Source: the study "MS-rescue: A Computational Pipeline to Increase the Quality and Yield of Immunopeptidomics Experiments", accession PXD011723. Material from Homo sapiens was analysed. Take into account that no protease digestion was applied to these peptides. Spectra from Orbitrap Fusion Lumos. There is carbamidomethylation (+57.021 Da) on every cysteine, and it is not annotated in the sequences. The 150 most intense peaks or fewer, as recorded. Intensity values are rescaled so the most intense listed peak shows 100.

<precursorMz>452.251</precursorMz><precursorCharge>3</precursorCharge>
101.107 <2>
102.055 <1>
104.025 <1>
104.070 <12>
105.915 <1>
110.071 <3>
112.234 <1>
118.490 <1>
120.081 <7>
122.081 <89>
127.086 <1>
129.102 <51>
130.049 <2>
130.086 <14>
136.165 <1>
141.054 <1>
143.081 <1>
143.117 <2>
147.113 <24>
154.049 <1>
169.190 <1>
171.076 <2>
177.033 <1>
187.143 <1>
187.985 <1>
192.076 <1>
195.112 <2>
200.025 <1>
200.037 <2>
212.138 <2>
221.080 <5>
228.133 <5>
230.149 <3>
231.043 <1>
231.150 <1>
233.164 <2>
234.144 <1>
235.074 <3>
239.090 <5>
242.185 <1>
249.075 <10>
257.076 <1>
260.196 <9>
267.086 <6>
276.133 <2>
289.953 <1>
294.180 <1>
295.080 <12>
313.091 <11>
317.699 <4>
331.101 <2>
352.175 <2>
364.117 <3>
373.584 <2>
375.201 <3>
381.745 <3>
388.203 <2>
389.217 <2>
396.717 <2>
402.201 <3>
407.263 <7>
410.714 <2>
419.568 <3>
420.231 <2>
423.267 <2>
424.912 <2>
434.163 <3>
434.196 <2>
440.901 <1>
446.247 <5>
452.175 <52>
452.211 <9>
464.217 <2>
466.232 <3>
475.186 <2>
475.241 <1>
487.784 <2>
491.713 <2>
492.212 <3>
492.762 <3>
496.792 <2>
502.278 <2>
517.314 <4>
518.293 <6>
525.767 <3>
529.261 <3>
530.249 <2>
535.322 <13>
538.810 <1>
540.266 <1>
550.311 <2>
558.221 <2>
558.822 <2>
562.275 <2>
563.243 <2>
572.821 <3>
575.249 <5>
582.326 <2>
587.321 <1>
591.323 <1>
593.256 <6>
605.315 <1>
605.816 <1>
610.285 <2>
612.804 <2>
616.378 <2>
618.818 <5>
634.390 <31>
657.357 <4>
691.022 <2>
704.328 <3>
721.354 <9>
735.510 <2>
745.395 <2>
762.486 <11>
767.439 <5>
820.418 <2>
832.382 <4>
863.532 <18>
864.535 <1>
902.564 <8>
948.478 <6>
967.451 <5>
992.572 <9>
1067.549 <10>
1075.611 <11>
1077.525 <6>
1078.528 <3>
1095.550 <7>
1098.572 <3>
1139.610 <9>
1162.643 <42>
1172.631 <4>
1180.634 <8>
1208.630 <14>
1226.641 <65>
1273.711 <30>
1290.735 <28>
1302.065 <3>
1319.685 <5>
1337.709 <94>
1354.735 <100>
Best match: KSM(ox)ETKVQFLK
Confidence: 99%
Mods: oxidation on M3
Theoretical neutral mass: 1353.7326 Da
Backbone bonds with an ion: 10 of 10
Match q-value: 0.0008
Protein match: Chitinase-3-like protein 2 (CHI3L2, Q15782)
Position in protein: 340-350
Taxon: Homo sapiens
Observed mass: 1353.731 Da
Marked peaks: y1 = 147.113; y2 = 260.196; y3 = 407.263; y4 = 535.322; y5 = 634.390; y5^2 = 317.699; y6 = 762.486; y6^2 = 381.745; y7 = 863.532; y8 = 992.572; y8^2 = 496.792; y9 = 1139.610; y10 = 1226.641; b4 = 492.212; b5 = 593.256; b6 = 721.354; b7 = 820.418; b7^2 = 410.714; b8 = 948.478; b9 = 1095.550; b10 = 1208.630; y1-18 = 129.102; y1-17 = 130.086; y2-18 = 242.185; y4-18 = 517.314; y4-17 = 518.293; y7-18^2 = 423.267; y8-18^2 = 487.784; y9-64 = 1075.611; y10-64 = 1162.643; y10-17^2 = 605.315; b4-17 = 475.186; b5-64 = 529.261; b5-18 = 575.249; b6-64 = 657.357; b6-17 = 704.328; b6-18^2 = 352.175; b7-17^2 = 402.201; b8-17^2 = 466.232; a1 = 101.107; a4 = 464.217; a9 = 1067.549; a10 = 1180.634; prec-18^3 = 446.247; prec = 1354.735; internal-SM(ox)E = 364.117; internal-VQF = 375.201; internal-QFL = 389.217; imm(E) = 102.055; imm(F) = 120.081; y7 iso1 = 864.535